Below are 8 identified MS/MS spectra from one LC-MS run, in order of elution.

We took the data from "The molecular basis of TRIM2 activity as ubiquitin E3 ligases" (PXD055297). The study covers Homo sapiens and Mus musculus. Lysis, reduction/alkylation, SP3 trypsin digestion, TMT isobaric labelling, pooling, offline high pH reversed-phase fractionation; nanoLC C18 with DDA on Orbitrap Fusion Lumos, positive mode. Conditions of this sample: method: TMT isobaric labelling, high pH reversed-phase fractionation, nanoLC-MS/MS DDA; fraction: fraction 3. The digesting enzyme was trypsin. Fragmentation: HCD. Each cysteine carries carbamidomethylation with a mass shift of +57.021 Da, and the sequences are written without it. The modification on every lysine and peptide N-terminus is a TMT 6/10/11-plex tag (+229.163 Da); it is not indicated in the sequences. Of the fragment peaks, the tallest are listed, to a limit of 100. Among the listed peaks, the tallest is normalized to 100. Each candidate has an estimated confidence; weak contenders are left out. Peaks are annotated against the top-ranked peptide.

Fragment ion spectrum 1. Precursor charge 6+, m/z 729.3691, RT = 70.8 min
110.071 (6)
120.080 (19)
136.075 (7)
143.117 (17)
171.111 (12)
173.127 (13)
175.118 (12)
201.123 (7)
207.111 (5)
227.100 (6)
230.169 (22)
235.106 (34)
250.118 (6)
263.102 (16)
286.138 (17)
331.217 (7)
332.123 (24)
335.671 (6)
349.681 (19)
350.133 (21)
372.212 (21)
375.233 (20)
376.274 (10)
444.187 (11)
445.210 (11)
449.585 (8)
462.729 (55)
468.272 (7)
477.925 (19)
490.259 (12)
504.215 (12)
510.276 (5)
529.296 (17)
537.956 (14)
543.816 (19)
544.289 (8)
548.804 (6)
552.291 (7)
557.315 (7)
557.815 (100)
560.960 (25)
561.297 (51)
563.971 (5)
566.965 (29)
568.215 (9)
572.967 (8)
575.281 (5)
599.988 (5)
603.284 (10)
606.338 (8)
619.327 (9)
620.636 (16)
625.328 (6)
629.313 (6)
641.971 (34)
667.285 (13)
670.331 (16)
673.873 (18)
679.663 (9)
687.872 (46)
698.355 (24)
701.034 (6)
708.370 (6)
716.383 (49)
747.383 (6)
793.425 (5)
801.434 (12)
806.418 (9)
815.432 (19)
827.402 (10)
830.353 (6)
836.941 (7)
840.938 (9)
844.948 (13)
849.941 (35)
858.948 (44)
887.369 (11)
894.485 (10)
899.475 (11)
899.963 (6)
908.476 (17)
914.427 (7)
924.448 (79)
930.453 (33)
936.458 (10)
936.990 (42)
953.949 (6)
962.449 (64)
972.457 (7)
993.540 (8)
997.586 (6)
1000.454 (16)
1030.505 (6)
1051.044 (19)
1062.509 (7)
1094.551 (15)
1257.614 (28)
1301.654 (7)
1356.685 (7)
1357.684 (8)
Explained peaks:
y1 +R: 175.118
y3 +SL: 375.233
y4 +D: 490.259
y5 +A: 561.297
y6 +H: 698.355
y6^2: 349.681
y7 +E: 827.402
y8 +P: 924.448
y8^2: 462.729
y10 +GI: 1094.551
y11 +Y: 1257.614
y11^2: 629.313
y12 +V: 1356.685
y13^2 +H: 747.383
y17^2: 962.449
y17^3: 641.971
y18^3 +L: 679.663
y19^2 +S: 1062.509
b1 +T: 331.217
b2 +H: 468.272
b4 +SD: 670.331
b4^2: 335.671
b6^2 +SK: 557.815
b6^3: 372.212
b7^2 +P: 606.338
b8^2 +Y: 687.872
b9^2 +G: 716.383
b9^3: 477.925
b10^3 +P: 510.276
b11^2 +T: 815.432
b12^2 +S: 858.948
b12^3: 572.967
b13^2 +V: 908.476
b14^2 +G: 936.990
b15^2 +L: 993.540
b16^2 +D: 1051.044
b16^3: 701.034
y17-CH4SO^2: 930.453
y19-CH4SO^2: 1030.505
b6-H2O^2: 548.804
b12-H2O^2: 849.941
b13-H2O^2: 899.475
b13-NH3^2: 899.963
internal GL-CO: 143.117
internal GL: 171.111
internal SL-CO: 173.127
internal SL: 201.123
internal FS-CO: 207.111
internal PE: 227.100
internal FS: 235.106
internal DF: 263.102
internal PTS: 286.138
internal DFS-H2O: 332.123
internal DFS: 350.133
internal PGM[+15.9949]EH: 568.215
internal PGM[+15.9949]EHV: 667.285
immonium H: 110.071
immonium F: 120.080
immonium Y: 136.075
tag ion: 230.169
y12+i: 1357.684
ID: THSDSKPYGPTSVGLDFSLPGM[+15.9949]EHVYGIPEHADSLR
Conf.: secure, 99%
Monoisotopic mass: 4370.1683 Da; Bond coverage: 28 of 35

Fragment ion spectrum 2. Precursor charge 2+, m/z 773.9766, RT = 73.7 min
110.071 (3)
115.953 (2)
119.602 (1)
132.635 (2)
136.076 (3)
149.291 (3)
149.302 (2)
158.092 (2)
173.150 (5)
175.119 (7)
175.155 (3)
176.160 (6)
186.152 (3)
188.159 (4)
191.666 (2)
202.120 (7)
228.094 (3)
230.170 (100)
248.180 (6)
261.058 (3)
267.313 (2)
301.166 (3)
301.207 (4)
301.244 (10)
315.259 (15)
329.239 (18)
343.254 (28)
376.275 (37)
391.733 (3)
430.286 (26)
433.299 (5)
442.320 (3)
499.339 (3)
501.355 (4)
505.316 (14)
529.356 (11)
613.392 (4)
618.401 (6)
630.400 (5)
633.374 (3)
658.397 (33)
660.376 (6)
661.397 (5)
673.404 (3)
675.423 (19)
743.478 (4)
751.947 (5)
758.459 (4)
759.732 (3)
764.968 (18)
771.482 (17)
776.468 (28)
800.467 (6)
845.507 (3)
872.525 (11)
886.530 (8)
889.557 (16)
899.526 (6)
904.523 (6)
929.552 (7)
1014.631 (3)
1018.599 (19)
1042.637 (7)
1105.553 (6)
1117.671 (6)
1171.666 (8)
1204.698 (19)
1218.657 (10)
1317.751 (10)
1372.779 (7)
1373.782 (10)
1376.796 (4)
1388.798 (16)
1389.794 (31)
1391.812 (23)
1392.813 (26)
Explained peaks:
y1 +K: 376.275
y2 +E: 505.316
y3 +L: 618.401
y4 +G: 675.423
y5 +T: 776.468
y6 +I: 889.557
y7 +E: 1018.599
y8 +V: 1117.671
y9 +S: 1204.698
b1 +L: 343.254
b2 +S: 430.286
b3 +V: 529.356
b4 +E: 658.397
b5 +I: 771.482
b6 +T: 872.525
b7 +G: 929.552
b8 +L: 1042.637
b9 +E: 1171.666
y5-H2O: 758.459
a1: 315.259
a3: 501.355
a4: 630.400
parent-H2O^2: 764.968
tag ion: 230.170
ID: LSVEITGLEK
Conf.: secure, 99%
Monoisotopic mass: 1545.9384 Da; Bond coverage: 9 of 9

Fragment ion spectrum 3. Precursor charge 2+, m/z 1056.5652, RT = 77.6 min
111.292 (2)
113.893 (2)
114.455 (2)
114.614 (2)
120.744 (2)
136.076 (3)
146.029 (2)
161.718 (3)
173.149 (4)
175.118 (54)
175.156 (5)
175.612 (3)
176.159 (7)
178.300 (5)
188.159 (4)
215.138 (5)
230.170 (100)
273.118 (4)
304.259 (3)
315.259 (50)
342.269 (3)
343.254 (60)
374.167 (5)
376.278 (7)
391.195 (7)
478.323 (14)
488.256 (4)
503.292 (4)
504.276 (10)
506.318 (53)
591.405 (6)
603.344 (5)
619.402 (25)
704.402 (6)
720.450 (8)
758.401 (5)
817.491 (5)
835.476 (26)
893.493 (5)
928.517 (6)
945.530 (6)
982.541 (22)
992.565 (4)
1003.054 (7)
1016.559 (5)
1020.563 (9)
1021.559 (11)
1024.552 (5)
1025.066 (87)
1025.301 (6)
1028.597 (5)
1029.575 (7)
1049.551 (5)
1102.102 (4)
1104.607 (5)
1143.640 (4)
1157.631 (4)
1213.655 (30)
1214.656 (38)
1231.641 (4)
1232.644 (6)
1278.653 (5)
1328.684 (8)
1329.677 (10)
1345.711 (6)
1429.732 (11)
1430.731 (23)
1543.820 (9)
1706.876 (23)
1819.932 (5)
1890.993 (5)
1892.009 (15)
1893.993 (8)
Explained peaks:
y1 +R: 175.118
y3 +TD: 391.195
y4 +L: 504.276
y5 +V: 603.344
y6 +T: 704.402
y7 +L: 817.491
y8 +Q: 945.530
b1 +I: 343.254
b2 +Y: 506.318
b3 +I: 619.402
b4 +T: 720.450
b5 +D: 835.476
b7 +GQ: 1020.563
y2-NH3: 273.118
y3-NH3: 374.167
y8-NH3: 928.517
y11-CH4SO: 1213.655
y12-CH4SO: 1328.684
y13-CH4SO: 1429.732
a1: 315.259
a2: 478.323
a3: 591.405
a7: 992.565
immonium Y: 136.076
tag ion: 230.170
b7+i: 1021.559
y11-CH4SO+i: 1214.656
y12-CH4SO+i: 1329.677
ID: IYITDGQM[+15.9949]QLTVLTDR
Conf.: secure, 99%
Monoisotopic mass: 2111.1135 Da; Bond coverage: 13 of 15

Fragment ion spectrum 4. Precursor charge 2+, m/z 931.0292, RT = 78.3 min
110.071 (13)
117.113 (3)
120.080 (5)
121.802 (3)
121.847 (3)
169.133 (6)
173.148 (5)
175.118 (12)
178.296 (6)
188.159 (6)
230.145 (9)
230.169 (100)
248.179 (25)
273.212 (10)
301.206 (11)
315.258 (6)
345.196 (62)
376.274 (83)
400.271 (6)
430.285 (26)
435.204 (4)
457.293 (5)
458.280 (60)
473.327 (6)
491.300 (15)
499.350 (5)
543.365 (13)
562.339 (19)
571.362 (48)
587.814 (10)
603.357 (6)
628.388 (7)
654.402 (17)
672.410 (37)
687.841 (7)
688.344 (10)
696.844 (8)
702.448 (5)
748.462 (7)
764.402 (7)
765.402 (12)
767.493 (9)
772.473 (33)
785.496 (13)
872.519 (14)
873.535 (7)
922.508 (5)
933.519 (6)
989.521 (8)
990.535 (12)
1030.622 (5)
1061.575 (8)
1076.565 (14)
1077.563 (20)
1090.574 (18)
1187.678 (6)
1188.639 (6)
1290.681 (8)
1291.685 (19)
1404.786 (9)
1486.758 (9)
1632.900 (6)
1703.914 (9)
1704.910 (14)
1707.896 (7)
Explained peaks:
y1 +K: 376.274
y2 +D: 491.300
y3 +A: 562.339
y5 +PL: 772.473
y7 +GC: 989.521
y8 +S: 1076.565
y10 +TL: 1290.681
b1 +D: 345.196
b2 +L: 458.280
b3 +I: 571.362
b4 +T: 672.410
b5 +L: 785.496
b6 +S: 872.519
b4-H2O: 654.402
b5-H2O: 767.493
a2: 430.285
a3: 543.365
parent-NH3^2: 922.508
tag ion: 230.169
ID: DLITLSGCPLADK
Conf.: secure, 99%
Monoisotopic mass: 1860.0432 Da; Bond coverage: 10 of 12

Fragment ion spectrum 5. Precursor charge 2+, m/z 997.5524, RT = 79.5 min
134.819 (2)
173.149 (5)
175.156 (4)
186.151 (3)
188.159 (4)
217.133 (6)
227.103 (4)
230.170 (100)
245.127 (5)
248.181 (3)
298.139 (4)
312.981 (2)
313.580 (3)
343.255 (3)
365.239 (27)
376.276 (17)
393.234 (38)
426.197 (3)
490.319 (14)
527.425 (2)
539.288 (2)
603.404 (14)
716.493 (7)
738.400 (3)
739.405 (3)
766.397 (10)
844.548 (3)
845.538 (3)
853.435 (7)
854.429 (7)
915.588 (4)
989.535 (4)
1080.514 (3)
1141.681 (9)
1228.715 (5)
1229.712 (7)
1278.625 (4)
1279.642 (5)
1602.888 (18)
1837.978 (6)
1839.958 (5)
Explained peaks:
y1 +K: 376.276
y2 +N: 490.319
y3 +L: 603.404
y4 +L: 716.493
y5 +Q: 844.548
y6 +A: 915.588
y8 +PE: 1141.681
y9 +S: 1228.715
b1 +Y: 393.234
b4 +PFE: 766.397
b5 +S: 853.435
b9: 1278.625
a1: 365.239
a4: 738.400
internal PE: 227.103
internal PEA: 298.139
internal PEAQ: 426.197
internal PEAQL: 539.288
tag ion: 230.170
y9+i: 1229.712
ID: YPFESPEAQLLNK
Conf.: secure, 99%
Monoisotopic mass: 1993.0926 Da; Bond coverage: 9 of 12

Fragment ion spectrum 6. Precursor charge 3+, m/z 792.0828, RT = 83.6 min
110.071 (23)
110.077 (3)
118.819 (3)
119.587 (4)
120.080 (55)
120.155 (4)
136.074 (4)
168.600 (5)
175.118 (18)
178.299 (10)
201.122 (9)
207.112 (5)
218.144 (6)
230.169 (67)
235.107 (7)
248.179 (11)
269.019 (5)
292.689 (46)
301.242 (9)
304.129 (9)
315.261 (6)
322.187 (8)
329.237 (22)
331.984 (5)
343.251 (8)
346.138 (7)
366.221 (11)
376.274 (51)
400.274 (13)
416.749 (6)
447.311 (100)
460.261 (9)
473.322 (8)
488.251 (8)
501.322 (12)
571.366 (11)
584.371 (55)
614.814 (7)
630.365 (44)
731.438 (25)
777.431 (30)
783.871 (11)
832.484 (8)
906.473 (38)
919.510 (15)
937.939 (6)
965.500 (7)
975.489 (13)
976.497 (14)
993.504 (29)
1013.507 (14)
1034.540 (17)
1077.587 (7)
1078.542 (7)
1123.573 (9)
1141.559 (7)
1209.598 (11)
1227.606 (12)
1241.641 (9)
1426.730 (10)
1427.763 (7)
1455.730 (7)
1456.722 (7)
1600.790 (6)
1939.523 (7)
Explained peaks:
y1 +K: 376.274
y2 +A: 447.311
y3 +H: 584.371
y3^2: 292.689
y4 +F: 731.438
y4^2: 366.221
y5 +T: 832.484
y5^2: 416.749
y6 +S: 919.510
y6^2: 460.261
y7 +D: 1034.540
b1 +V: 329.237
b2 +A: 400.274
b3 +T: 501.322
b4 +E: 630.365
b5 +F: 777.431
b6 +E: 906.473
b7 +S: 993.504
b9 +FS: 1227.606
b7-H2O: 975.489
b9-H2O: 1209.598
a1: 301.242
a3: 473.322
internal SL: 201.122
internal SF-CO: 207.112
internal SF: 235.107
immonium H: 110.071
immonium F: 120.080
tag ion: 230.169
b7-H2O+i: 976.497
ID: VATEFESFSLDSTFHAK
Conf.: secure, 99%
Monoisotopic mass: 2373.2258 Da; Bond coverage: 15 of 16

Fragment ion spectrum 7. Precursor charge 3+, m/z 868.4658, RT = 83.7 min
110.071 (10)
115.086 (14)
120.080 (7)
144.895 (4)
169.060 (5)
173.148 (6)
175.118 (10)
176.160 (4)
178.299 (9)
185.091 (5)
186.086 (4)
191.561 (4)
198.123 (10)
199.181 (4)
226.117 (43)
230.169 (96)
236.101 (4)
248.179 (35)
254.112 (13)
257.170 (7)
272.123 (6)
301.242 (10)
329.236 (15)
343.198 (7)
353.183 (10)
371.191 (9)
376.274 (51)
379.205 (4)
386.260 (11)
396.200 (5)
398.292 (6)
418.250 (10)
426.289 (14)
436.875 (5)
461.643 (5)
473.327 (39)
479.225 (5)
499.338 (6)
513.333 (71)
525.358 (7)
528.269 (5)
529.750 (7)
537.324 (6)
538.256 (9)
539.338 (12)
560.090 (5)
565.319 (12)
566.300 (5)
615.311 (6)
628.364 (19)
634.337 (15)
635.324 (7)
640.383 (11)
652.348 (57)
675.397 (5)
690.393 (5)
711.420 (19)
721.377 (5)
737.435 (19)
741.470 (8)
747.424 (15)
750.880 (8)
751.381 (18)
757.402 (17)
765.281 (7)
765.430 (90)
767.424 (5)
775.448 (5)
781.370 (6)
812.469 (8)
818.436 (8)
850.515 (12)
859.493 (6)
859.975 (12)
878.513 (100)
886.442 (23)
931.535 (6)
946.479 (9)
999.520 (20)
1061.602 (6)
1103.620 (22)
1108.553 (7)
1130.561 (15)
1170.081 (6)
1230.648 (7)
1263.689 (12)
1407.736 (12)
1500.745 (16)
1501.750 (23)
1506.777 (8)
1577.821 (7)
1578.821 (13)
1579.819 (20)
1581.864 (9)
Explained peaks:
y1 +K: 376.274
y2 +H: 513.333
y2^2: 257.170
y3 +D: 628.364
y4 +E: 757.402
y4^2: 379.205
y5 +E: 886.442
y6 +L: 999.520
y7 +M: 1130.561
y11: 1500.745
y11^2: 750.880
b2 +TS: 418.250
b3 +F: 565.319
b4 +S: 652.348
b5 +L: 765.430
b6 +L: 878.513
b8 +PQ: 1103.620
b4-H2O: 634.337
b5-H2O: 747.424
a3: 537.324
a5: 737.435
a6: 850.515
internal PS: 185.091
internal PQ-CO: 198.123
internal PQ: 226.117
internal PSS-H2O: 254.112
internal PSS: 272.123
internal PSSV: 371.191
internal PSSVML: 615.311
immonium H: 110.071
immonium F: 120.080
tag ion: 230.169
y11+i: 1501.750
ID: TSFSLLPQPSSVMLEEDHK
Conf.: secure, 99%
Monoisotopic mass: 2602.3718 Da; Bond coverage: 13 of 18

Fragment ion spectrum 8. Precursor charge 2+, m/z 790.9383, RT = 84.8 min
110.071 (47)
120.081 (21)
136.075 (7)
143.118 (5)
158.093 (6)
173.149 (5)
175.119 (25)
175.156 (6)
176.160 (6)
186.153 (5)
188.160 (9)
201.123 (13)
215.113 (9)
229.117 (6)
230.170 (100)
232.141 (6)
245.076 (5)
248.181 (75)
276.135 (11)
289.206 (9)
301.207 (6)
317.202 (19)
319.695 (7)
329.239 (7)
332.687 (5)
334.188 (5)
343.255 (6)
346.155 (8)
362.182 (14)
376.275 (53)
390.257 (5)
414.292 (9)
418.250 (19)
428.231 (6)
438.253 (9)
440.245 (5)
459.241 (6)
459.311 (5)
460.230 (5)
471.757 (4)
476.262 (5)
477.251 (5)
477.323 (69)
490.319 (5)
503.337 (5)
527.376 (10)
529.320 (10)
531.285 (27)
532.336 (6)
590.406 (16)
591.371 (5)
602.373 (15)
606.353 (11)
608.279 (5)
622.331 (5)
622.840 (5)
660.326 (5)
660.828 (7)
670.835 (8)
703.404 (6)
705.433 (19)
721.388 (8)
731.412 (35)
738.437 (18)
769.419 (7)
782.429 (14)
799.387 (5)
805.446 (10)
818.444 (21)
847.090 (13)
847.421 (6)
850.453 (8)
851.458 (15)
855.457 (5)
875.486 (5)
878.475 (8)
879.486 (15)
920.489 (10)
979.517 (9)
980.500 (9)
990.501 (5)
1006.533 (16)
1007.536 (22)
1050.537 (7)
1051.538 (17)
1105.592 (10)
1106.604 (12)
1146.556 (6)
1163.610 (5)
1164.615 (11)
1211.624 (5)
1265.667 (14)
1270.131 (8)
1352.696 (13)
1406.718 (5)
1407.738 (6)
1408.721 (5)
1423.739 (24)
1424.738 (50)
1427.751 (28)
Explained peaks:
y1 +R: 175.119
y2 +G: 232.141
y4 +IM: 476.262
y6 +QV: 703.404
y7 +F: 850.453
y8 +E: 979.517
y9 +A: 1050.537
y10 +L: 1163.610
b1 +S: 317.202
b2 +T: 418.250
b4 +LA: 602.373
b5 +E: 731.412
b6 +F: 878.475
b7 +Q: 1006.533
b8 +V: 1105.592
y1-NH3: 158.093
y2-NH3: 215.113
y3-NH3: 346.155
y4-NH3: 459.241
a1: 289.206
a2: 390.257
a3: 503.337
parent-NH3^2: 782.429
immonium F: 120.081
tag ion: 230.170
b8+i: 1106.604
ID: STLAEFQVIMGR
Conf.: secure, 99%
Monoisotopic mass: 1579.8595 Da; Bond coverage: 10 of 11